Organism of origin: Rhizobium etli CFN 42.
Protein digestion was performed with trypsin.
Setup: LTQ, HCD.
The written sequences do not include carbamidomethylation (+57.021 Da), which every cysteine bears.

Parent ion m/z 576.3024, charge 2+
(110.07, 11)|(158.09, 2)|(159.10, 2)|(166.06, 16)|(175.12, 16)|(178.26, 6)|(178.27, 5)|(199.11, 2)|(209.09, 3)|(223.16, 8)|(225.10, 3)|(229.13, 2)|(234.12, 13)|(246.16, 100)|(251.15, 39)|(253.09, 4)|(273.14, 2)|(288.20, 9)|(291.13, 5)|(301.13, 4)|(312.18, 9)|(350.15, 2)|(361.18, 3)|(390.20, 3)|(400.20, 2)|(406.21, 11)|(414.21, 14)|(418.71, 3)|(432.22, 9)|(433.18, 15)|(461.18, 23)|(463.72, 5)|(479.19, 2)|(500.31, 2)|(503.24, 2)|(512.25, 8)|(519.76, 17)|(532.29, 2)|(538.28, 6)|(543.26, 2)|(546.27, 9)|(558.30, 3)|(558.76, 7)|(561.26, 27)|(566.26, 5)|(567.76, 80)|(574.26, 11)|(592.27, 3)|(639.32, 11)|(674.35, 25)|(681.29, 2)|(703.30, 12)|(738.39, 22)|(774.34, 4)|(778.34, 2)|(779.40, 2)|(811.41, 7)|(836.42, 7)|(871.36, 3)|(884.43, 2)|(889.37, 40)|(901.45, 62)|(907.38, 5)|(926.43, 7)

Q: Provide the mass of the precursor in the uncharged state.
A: From (m/z − 1.00728) × 2 we get 1150.590 Da.

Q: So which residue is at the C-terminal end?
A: Arginine [R].

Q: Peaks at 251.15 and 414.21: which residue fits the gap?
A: The spacing of 163.06 matches tyrosine (Y), whose residue mass is 163.06.

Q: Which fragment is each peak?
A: 110.07: immonium H, 158.09: y1-NH3, 175.12: y1, 223.16: a2, 251.15: b2, 312.18: y2, 361.18: y6-NH3^2, 400.20: int. HYV, 414.21: b3, 519.76: y8^2, 538.28: y4, 639.32: y5, 738.39: y6, 884.43: y7-NH3, 901.45: y7

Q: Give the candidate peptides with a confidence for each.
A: IHYVTPEHR
Assignment confidence: confident
Close rivals: none
Likely co-fragmented peptide: EPDHLEADAR/2 at m/z 576.77, with 246.16: y2, 432.22: y4, 479.19: b4, 561.26: y5, 592.27: b5, 674.35: y6, 811.41: y7, 907.38: b8, 926.43: y8